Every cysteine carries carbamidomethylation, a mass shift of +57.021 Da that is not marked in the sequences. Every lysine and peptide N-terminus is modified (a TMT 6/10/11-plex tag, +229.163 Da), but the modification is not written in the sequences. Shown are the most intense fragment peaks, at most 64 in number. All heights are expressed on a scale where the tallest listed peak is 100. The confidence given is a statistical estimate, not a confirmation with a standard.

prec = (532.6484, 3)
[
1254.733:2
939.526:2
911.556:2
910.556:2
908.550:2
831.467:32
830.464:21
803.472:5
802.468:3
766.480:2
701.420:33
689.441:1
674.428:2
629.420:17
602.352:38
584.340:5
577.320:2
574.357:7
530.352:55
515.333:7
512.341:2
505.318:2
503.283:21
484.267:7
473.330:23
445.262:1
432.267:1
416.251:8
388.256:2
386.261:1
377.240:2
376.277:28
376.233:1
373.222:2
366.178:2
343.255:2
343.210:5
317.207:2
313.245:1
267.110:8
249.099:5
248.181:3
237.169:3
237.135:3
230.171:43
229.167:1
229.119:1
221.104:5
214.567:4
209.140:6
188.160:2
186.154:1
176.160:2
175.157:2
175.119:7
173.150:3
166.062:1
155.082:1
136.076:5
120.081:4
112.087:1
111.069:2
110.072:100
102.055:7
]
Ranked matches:
  WSVVEHVGPK - 0.99
Elemental formula: C69[13C]8H120N16[15N]2O18
Calculated monoisotopic mass: 1594.9237 Da
Error: -0.2 ppm
Intensity explained: 79%
Protein: Zinc finger protein 318 (ZNF318, Q5VUA4)
Residues: 1656-1665
Organism: Homo sapiens
Order taken from the database: none
Fragment matches:
- 102.055: immonium E
- 110.072: immonium H
- 155.082: int. GP
- 209.140: int. HV-28
- 229.119: int. VE
- 230.171: whole tag
- 237.135: int. HV
- 237.169: y2^2
- 249.099: int. EH-18
- 267.110: int. EH
- 366.178: int. VEH
- 376.277: y1
- 388.256: a1
- 416.251: b1
- 473.330: y2
- 484.267: b6^2
- 503.283: b2
- 512.341: y3-18
- 530.352: y3
- 574.357: a3
- 584.340: b3-18
- 602.352: b3
- 629.420: y4
- 701.420: b4
- 766.480: y5
- 802.468: a5
- 830.464: b5

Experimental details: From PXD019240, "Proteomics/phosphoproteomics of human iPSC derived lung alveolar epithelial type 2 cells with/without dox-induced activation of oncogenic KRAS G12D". Organism of origin: Homo sapiens. Sample details: strain: iPSC line with NKX2-1 GFP and SFTPC tdTomato reporters; material: iPSC-derived alveolar epithelial type 2 cells; genotype: doxycycline-inducible KRAS G12D in AAVS1; extract: whole proteome; tmt mix: doxycycline vs vehicle. The enzyme used for digestion was trypsin. What were the spectra measured on? Q Exactive HF-X. The peak lists were processed by MaxQuant, which moves fragments of known charge to their 1+ m/z.